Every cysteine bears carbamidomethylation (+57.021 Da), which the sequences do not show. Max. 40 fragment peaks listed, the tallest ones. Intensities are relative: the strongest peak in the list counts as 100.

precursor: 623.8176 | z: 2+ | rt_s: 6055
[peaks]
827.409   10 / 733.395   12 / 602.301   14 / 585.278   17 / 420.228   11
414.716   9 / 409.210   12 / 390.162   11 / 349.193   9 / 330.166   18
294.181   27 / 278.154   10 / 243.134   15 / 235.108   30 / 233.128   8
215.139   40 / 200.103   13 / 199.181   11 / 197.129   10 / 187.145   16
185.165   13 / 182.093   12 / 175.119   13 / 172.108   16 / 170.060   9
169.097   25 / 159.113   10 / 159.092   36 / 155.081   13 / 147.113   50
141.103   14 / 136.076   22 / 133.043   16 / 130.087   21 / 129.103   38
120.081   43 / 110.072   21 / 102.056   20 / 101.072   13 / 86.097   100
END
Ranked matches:
1) QAWQAEIAAMK 0.99
PTMs: none
Elemental formula: C55H87N15O16S
Precursor error: +2.4 ppm
Explained intensity: 55%
Bonds covered: 7 of 10
Protein match: Methionine aminopeptidase 2 (map-2, H1UBK1)
Measured neutral mass: 1245.621 Da
Stretches of unproven order: Q1-A2, W3-Q4, E6-I7
Identified fragments:
147.113	y1
278.154	y2
349.193	y3
420.228	y4
733.395	y7
200.103	b2
585.278	b5
827.409	b7
129.103	y1-H2O
130.087	y1-NH3
182.093	b2-H2O
101.072	a1
172.108	a2
215.139	internal-EI-CO
243.134	internal-EI
86.097	immonium L/I
102.056	immonium E
159.092	immonium W

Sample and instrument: Organisms in this study: Caenorhabditis elegans and Homo sapiens. Proteins were digested with trypsin. Acquisition: HCD on Q Exactive HF.